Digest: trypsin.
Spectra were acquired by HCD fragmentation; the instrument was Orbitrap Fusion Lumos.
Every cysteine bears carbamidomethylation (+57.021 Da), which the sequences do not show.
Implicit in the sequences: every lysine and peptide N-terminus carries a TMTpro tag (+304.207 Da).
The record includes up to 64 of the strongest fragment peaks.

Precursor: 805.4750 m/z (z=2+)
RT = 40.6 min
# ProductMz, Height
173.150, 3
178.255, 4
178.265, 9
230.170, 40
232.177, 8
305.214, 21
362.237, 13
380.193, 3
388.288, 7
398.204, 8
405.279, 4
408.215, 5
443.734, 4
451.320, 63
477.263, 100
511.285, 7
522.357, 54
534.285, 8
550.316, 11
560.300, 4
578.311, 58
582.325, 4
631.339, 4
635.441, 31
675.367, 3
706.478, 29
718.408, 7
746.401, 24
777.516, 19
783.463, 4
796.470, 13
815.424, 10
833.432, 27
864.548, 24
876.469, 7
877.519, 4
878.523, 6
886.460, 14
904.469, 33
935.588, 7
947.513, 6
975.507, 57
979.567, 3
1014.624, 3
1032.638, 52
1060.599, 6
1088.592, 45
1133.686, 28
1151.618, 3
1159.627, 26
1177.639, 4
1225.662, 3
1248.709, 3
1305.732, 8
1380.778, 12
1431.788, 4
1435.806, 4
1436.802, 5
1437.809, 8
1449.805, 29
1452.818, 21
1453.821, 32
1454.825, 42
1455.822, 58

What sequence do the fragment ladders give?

Precursor neutral mass is 1608.935 Da (m/z 805.4750, charge state 2+).

y ladder as read from the C-terminus, with water plus a proton (19.018) as the base:
y1 451.320: +432.302 = K(+304.21)
y2 522.357: +71.037 = A
y3 635.441: +113.084 = L/I
y4 706.478: +71.037 = A
y5 777.516: +71.038 = A
y6 864.548: +87.032 = S
y7 935.588: +71.040 = A
y8 1032.638: +97.050 = P
y9 1133.686: +101.048 = T
y10 1248.709: +115.023 = D
Last y ion to whole peptide (MH+): 361.23 = G with the terminal +304.21

Reading from the N-terminal end, the b series starts at a proton (1.007):
b1 362.237: +361.230 = G with the terminal +304.21
b2 477.263: +115.026 = D
b3 578.311: +101.048 = T
b4 675.367: +97.056 = P
b5 746.401: +71.034 = A
b6 833.432: +87.031 = S
b7 904.469: +71.037 = A
b8 975.507: +71.038 = A
b9 1088.592: +113.085 = L/I
b10 1159.627: +71.035 = A
Interval from the last b ion to the full peptide (MH+ less H2O): 432.31 = K(+304.21)

Match = GDTPASAALAK, mass (calc.) = 1608.933 Da. Telling L from I takes more than these masses.

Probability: 99%
Peak identities:
305.214,intact tag
362.237,b1+
398.204,PASAA internal
451.320,y1+
477.263,b2+
511.285,PASAAL internal
522.357,y2+
550.316,a3+
560.300,b3-H2O+
578.311,b3+
635.441,y3+
675.367,b4+
706.478,y4+
718.408,a5+
746.401,b5+
777.516,y5+
796.470,prec-H2O++
815.424,b6-H2O+
833.432,b6+
864.548,y6+
876.469,a7+
886.460,b7-H2O+
904.469,b7+
935.588,y7+
947.513,a8+
975.507,b8+
1014.624,y8-H2O+
1032.638,y8+
1060.599,a9+
1088.592,b9+
1133.686,y9+
1159.627,b10+
1248.709,y10+